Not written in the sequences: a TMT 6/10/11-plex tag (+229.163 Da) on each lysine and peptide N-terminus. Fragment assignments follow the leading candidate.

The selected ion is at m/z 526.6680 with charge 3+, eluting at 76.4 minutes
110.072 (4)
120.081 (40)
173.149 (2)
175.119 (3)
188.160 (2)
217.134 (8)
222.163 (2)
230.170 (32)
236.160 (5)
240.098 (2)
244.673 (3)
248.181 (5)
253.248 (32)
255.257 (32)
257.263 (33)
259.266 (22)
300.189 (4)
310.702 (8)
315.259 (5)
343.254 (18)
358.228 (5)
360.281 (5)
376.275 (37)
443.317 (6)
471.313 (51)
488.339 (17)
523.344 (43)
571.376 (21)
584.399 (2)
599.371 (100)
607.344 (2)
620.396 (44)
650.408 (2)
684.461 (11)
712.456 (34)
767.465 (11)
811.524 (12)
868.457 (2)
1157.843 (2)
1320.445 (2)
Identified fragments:
m/z 376.275: y_1
m/z 523.344: y_2
m/z 620.396: y_3
m/z 310.702: y_3++
m/z 767.465: y_4
m/z 343.254: b_1
m/z 471.313: b_2
m/z 599.371: b_3
m/z 712.456: b_4
m/z 811.524: b_5
m/z 315.259: a_1
m/z 443.317: a_2
m/z 571.376: a_3
m/z 684.461: a_4
m/z 120.081: imm(F)
m/z 230.170: intact tag
Match: LQQIVFPFK [firm]
Mods: only the fixed ones
Monoisotopic mass: 1576.9747 Da
Precursor error: +4.7 ppm
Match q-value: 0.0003
Order not fixed by the main ion series: none

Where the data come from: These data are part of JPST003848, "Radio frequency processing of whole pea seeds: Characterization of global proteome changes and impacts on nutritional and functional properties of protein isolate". Species: Lathyrus oleraceus subsp. oleraceus. Experimental condition: material: seed protein isolate. Proteins were subjected to digestion with trypsin. For these measurements the instrument was Q Exactive.